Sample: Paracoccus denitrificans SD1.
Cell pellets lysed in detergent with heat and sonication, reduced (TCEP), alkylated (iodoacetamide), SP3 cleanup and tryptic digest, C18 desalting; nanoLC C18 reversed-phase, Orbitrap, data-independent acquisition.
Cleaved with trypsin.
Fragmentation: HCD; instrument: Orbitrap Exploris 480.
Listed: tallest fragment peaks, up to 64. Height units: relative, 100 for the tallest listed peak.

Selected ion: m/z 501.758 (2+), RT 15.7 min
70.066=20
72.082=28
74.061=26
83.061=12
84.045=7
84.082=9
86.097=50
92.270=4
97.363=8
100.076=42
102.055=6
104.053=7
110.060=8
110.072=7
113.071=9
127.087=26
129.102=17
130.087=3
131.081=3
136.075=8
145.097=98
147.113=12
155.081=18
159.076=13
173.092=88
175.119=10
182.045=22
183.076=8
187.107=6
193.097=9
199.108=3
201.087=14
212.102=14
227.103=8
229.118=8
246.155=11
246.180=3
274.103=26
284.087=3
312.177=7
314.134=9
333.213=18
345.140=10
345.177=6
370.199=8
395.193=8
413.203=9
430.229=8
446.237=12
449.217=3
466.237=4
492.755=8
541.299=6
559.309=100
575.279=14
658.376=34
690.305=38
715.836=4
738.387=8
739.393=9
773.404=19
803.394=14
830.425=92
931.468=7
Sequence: ATGDVPESVK, 99%
Mods: none
Explained intensity: 64%
Source protein: Uracil-xanthine permease (Pden_3917, A1B8Y9)
Observed mass: 1001.501 Da
Residues whose order the peaks leave open: P6-E7
Peaks accounted for: 559.309 [y5] | 145.097 [a2] | 830.425 [y8] | 173.092 [b2] | 658.376 [y6] | 72.082 [imm. V] | 274.103 [TGD internal] | 74.061 [imm. T] | 70.066 [imm. P] | 773.404 [y7] | 155.081 [b2-H2O] | 333.213 [y3] | 129.102 [y1-H2O] | 212.102 [b3-H2O] | 159.076 [TG internal] | 147.113 [y1] | 345.140 [b4] | 314.134 [PES internal] | 84.082 [imm. K-NH3] | 413.203 [VPES internal] | 227.103 [PE internal] | 492.755 [precursor-H2O^2] | 84.045 [imm. E-H2O] | 931.468 [y9] | 102.055 [imm. E] | 541.299 [y5-H2O] | 187.107 [SV internal] | 466.237 [y9^2] | 130.087 [y1-NH3] | 131.081 [TG-CO internal] | 199.108 [PE-CO internal] | 246.180 [y2]